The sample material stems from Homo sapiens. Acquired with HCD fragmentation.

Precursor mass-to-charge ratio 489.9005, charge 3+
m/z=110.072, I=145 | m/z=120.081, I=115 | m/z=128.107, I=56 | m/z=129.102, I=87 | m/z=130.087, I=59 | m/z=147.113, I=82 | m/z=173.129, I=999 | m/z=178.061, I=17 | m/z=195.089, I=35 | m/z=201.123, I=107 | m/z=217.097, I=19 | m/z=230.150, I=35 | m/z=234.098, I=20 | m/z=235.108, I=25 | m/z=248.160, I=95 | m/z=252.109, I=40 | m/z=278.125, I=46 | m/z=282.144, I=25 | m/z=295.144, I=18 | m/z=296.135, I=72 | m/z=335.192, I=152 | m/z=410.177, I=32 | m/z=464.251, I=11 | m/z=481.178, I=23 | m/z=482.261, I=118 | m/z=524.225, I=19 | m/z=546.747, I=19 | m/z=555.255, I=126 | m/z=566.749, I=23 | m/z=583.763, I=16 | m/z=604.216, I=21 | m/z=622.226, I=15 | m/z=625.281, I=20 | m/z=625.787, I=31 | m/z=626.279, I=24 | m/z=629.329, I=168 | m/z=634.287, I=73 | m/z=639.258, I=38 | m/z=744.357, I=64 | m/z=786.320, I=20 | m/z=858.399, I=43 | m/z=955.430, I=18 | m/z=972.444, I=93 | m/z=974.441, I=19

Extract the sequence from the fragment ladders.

From precursor m/z 489.9005 and charge 3+, the neutral mass comes to 1466.680 Da.

y ions, from the C-terminus, starting at water plus a proton (19.018):
y1 147.113: +128.095 = K
y2 248.160: +101.047 = T
y3 335.192: +87.032 = S
y4 482.261: +147.069 = F
y5 629.329: +147.068 = F
y6 744.357: +115.028 = tentatively D
y7 858.399: +114.042 = N
y8 972.444: +114.045 = N
Delta mass, final y ion to intact peptide (MH+): 495.24 = a stretch of undetermined residues

Result: (495.24 Da)NN(115.028 Da)FFSTK, incomplete where a mass is shown.

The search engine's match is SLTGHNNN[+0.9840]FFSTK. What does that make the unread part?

495.24 Da is SLTGH, whose residues add up to 495.244.
115.028 Da is N[+0.9840], whose residues add up to 115.027.
Its calculated mass is 1466.679 Da, and the precursor gives 1466.680.

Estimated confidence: 95%
Explained peaks:
173.129: a2
629.329: y5
335.192: y3
110.072: immonium H
555.255: y9^2+
482.261: y4
120.081: immonium F
201.123: b2
248.160: y2
972.444: y8
129.102: y1-18
147.113: y1
634.287: y11^2+
296.135: internal TGH
744.357: y6
130.087: y1-17
278.125: internal TGH-18
858.399: y7
252.109: internal HN
230.150: y2-18
195.089: internal GH
410.177: internal TGHN
235.108: internal FS
481.178: internal HNNN[+0.9840]
625.281: y11-18^2+
217.097: internal FS-18
546.747: y9-17^2+
295.144: internal FF
583.763: y10^2+
464.251: y4-18